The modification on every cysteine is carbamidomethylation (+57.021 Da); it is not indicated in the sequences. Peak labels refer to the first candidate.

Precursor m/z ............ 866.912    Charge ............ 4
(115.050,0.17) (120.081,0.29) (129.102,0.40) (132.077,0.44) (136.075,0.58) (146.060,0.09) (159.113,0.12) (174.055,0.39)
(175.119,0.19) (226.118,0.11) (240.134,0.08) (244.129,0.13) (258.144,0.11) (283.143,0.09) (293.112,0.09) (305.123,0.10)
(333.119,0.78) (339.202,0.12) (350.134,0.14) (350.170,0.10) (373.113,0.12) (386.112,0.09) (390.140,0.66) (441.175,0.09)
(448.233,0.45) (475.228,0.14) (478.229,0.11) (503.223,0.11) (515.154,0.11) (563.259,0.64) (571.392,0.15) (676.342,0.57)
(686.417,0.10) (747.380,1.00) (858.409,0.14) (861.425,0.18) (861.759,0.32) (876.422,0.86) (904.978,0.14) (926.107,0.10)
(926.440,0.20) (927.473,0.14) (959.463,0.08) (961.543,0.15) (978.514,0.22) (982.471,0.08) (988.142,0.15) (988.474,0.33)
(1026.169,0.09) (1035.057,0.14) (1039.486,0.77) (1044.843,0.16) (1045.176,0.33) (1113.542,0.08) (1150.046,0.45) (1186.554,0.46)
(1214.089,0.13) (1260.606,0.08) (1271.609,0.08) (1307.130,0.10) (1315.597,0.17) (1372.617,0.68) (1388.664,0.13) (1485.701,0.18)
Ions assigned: {"y1 +R": 175.12, "y3 +CL": 448.23, "y4 +D": 563.26, "y5 +L": 676.34, "y6 +A": 747.38, "y7 +E": 876.42, "y8 +Y": 1039.49, "y9 +F": 1186.55, "y10 +E": 1315.60, "y11 +G": 1372.62, "y12 +L": 1485.70, "y19(2+)": 1150.05, "y20(2+) +K": 1214.09, "y21(2+) +D": 1271.61, "y22(2+) +A": 1307.13, "y23(2+) +Y": 1388.66, "y23(3+)": 926.11, "y25(3+) +SV": 988.14, "y27(3+) +GL": 1044.84, "b2 +NW[Dioxidation]": 333.12, "b3 +G": 390.14, "b4 +L": 503.22, "b16(2+)": 926.44, "y7-H2O": 858.41, "b3-NH3": 373.11, "a2": 305.12, "a4": 475.23, "int(KE-H2O)": 240.13, "int(DK)": 244.13, "int(KE)": 258.14, "int(YE)": 293.11, "int(YAD)": 350.13, "int(SVY)": 350.17, "int(YADK)": 478.23, "Imm-F": 120.08, "Imm-Y": 136.08, "y25(3+) M+1": 988.47, "y27(3+) M+1": 1045.18}
Leading candidate: NW[Dioxidation]GLSVYADKPETTKEQLGEFYEALDCLR
Estimated confidence: highly likely, 90%
Alternatives: nothing close
Mods: dioxidation on W2; Molecular formula: C153H230N38O52S; Share of listed intensity explained: 74%; From protein: Alpha-1-acid glycoprotein 1 (ORM1, P02763); Residues the ladder does not order: N1-W2, S5-V6, P11-E16, C27-L28

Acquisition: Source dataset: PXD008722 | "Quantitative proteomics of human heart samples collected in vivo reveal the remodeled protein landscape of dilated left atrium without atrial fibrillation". Organism(s): Homo sapiens. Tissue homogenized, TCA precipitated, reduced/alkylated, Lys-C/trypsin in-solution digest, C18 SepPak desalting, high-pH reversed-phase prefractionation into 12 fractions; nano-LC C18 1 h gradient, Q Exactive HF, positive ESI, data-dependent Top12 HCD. Sample details: material: right atrium biopsy; clinical group: mitral valve regurgitation; fraction: 3. The protein sample was treated with trypsin for digestion. For these spectra the fragmentation method was HCD.